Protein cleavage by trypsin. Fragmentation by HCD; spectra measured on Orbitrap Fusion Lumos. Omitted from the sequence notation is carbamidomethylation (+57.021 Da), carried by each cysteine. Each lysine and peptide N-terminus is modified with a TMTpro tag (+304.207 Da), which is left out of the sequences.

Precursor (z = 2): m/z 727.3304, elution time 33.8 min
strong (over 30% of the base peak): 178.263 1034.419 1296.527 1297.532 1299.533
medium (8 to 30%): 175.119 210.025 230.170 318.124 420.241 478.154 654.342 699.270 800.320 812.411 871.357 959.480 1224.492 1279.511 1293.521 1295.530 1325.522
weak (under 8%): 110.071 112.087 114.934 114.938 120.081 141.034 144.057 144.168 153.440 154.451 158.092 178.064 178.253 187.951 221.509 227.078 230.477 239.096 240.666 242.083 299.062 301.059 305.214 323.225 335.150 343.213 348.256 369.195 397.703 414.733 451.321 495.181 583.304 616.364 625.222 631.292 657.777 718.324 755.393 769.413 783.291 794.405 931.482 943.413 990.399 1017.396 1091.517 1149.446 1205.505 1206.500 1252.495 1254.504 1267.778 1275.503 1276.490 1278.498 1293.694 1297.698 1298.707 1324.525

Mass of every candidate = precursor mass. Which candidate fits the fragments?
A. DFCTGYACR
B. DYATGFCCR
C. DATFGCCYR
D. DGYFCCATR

The peptide is DYATGFCCR (B).

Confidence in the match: 0.99
Peak labels: 112.09: imm(R-NH3); 120.08: imm(F); 158.09: y1-NH3; 175.12: y1; 305.21: whole tag; 318.12: y2-NH3; 335.15: y2; 420.24: b1; 478.15: y3-NH3; 495.18: y3; 583.30: b2; 625.22: y4-NH3; 654.34: b3; 699.27: y5; 718.32: p-H2O++; 755.39: b4; 783.29: y6-NH3; 794.41: b5-H2O; 800.32: y6; 812.41: b5; 871.36: y7; 931.48: a6; 959.48: b6; 1017.40: y8-NH3; 1034.42: y8